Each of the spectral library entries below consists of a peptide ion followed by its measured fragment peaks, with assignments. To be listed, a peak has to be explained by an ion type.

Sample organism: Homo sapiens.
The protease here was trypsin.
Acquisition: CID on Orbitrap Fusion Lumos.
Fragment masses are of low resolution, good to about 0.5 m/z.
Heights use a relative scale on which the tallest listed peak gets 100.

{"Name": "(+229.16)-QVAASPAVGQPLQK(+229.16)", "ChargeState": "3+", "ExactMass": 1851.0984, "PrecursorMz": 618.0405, "mz": [357.78, 376.31, 421.82, 427.77, 450.34, 477.38, 487.34, 499.87, 504.37, 505.22, 505.87, 528.33, 560.90, 569.76, 583.83, 599.42, 668.37, 686.42, 687.37, 714.48, 715.44, 842.52, 854.51, 855.45, 882.53, 899.55, 900.48, 953.57, 954.53, 1010.57, 1138.58, 1139.63], "I": [67, 23, 9, 30, 11, 82, 3, 7, 23, 3, 18, 3, 7, 14, 10, 11, 5, 27, 3, 100, 15, 5, 26, 4, 4, 11, 2, 19, 3, 7, 33, 10], "label": ["y4++", "y1", "y5++", "b7++", "y6++", "b8++", "y2-NH3", "y7++", "y2", "y2 isotope", "b9++", "b3", "b10-H2O++", "b10++", "y9++", "b4", "b5-H2O", "b5", "b5 isotope", "y4", "y4 isotope", "y5", "b7", "b7 isotope", "y6-NH3", "y6", "y6 isotope", "b8", "b8 isotope", "b9", "b10", "b10 isotope"]}
Probability: 99%

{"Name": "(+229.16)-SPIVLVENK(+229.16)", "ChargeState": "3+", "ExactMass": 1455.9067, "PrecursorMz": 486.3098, "mz": [310.37, 359.92, 370.46, 376.25, 377.24, 416.53, 420.12, 473.26, 480.69, 602.33, 603.27, 619.35, 626.38, 718.41, 739.49, 838.53], "I": [4, 11, 36, 13, 4, 5, 100, 9, 10, 10, 5, 20, 10, 2, 15, 3], "label": ["y3++", "y4++", "b5++", "y1", "y1 isotope", "y5++", "b6++", "y2-NH3", "precursor-H2O+++", "y3-NH3", "y3-NH3 isotope", "y3", "b4", "y4", "b5", "b6"]}
Probability: 99%

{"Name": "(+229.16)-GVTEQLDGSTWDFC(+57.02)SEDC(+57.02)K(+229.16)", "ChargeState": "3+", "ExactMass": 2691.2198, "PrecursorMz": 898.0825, "mz": [376.25, 514.25, 536.27, 537.27, 587.64, 600.46, 616.29, 651.33, 652.30, 693.63, 738.78, 744.43, 745.41, 760.23, 780.36, 832.40, 833.50, 857.46, 858.41, 861.02, 867.42, 868.36, 904.49, 913.84, 918.48, 972.53, 973.48, 1027.42, 1028.34, 1116.50, 1117.48, 1159.29, 1174.51, 1199.58, 1200.59, 1217.66, 1218.59, 1289.51, 1290.43, 1403.57, 1404.66, 1518.65, 1519.67, 1665.71], "I": [29, 22, 41, 14, 18, 37, 17, 72, 22, 90, 37, 36, 16, 25, 42, 14, 52, 49, 24, 22, 100, 42, 14, 18, 18, 41, 18, 61, 46, 39, 34, 18, 24, 17, 16, 31, 30, 47, 38, 25, 25, 23, 25, 14], "label": ["y1", "y6++", "y2", "y2 isotope", "y7++", "b10-H2O++", "b4", "y3", "y3 isotope", "b11-H2O++", "y9++", "b5", "b5 isotope", "b12++", "y4", "y11++", "b13++", "b6", "b6 isotope", "y12++", "y5", "y5 isotope", "b14-H2O++", "b14++", "y13++", "b7", "b7 isotope", "y6", "y6 isotope", "b9", "b9 isotope", "b18++", "y7", "b10-H2O", "b10-H2O isotope", "b10", "b10 isotope", "y8", "y8 isotope", "b11", "b11 isotope", "b12", "b12 isotope", "b13"]}
Probability: 99%